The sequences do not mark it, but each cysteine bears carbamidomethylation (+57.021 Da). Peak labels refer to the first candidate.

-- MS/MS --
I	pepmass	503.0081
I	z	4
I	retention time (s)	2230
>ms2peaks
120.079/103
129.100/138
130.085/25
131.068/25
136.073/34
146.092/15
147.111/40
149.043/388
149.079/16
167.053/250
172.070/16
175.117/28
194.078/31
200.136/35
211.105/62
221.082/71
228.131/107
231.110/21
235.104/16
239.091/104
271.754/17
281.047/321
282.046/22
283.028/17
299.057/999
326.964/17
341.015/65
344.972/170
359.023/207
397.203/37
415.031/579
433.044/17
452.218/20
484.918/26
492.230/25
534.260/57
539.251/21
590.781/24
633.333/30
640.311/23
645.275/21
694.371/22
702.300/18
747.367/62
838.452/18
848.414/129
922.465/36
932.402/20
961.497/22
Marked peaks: 129.10 -> y1-H2O; 848.41 -> y7; 228.13 -> b2; 120.08 -> F immonium; 211.11 -> b2-NH3; 747.37 -> y6; 534.26 -> y4; 147.11 -> y1; 397.20 -> y3; 200.14 -> a2; 136.07 -> Y immonium; 130.09 -> y1-NH3; 961.50 -> y8
Possible identities:
* VQFSKETNNLTNVHSYK | almost certain, 99%
Modifications: none; Elemental formula: C88H137N25O29; Precursor mass error: +0.9 ppm; Explained intensity: 19%; Backbone bonds with an ion: 7 of 16; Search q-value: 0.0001; Protein match: Large ribosomal subunit protein eL28z (RPL28A, O82204); Organism: Arabidopsis thaliana; Observed mass: 2008.003 Da; Residues whose order the peaks leave open: V1-Q2, F3-N9, N12-V13, S15-Y16

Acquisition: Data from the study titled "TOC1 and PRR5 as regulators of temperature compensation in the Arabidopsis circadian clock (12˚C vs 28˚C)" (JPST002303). Taxon: Arabidopsis thaliana. Enzyme used for proteolysis: trypsin. Instrument and fragmentation method: Orbitrap Exploris 480, HCD.